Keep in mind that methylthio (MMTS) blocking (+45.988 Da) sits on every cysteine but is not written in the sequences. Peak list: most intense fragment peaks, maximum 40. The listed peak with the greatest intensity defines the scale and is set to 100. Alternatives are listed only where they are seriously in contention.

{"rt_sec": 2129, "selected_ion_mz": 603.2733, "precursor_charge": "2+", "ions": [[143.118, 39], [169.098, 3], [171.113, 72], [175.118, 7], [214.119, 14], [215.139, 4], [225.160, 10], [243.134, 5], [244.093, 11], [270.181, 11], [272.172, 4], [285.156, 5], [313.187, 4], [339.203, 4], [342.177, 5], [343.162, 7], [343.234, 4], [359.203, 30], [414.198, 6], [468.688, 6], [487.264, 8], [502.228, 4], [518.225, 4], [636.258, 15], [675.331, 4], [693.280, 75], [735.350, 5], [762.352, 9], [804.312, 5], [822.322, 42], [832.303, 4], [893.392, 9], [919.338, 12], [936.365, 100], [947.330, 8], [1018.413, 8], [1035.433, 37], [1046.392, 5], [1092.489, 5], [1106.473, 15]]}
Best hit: VAVNEGCQPSR
Confidence: secure
Modifications: only the fixed ones
Calculated monoisotopic mass: 1204.5329 Da
Precursor error: -0.7 ppm
Share of listed intensity explained: 86%
Bond coverage: 9 of 10
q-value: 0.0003
Taxon: Rattus norvegicus
Order not fixed by the main ion series: P9-S10
Labelled peaks: a_2+ (143.12), b_2+ (171.11), y_1+ (175.12), internal VN (214.12), internal NE (244.09), b_3+ (270.18), internal AVN (285.16), y_3-NH3+ (342.18), internal VNE (343.16), y_3+ (359.20), internal AVNE (414.20), y_8++ (468.69), y_4+ (487.26), y_9++ (518.23), y_5+ (636.26), y_6+ (693.28), y_7-H2O+ (804.31), y_7+ (822.32), y_8-NH3+ (919.34), y_8+ (936.37), y_9-NH3+ (1018.41), y_9+ (1035.43), y_10+ (1106.47)

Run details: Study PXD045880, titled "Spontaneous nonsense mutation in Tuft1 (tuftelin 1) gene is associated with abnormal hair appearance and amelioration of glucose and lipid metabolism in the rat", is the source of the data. The biological material was derived from Rattus norvegicus. Conditions of this sample: strain: BXH6 recombinant inbred; material: liver; genotype: wild type. Digested with trypsin. Peptides were fragmented with HCD and the spectra were recorded on Orbitrap Exploris 480.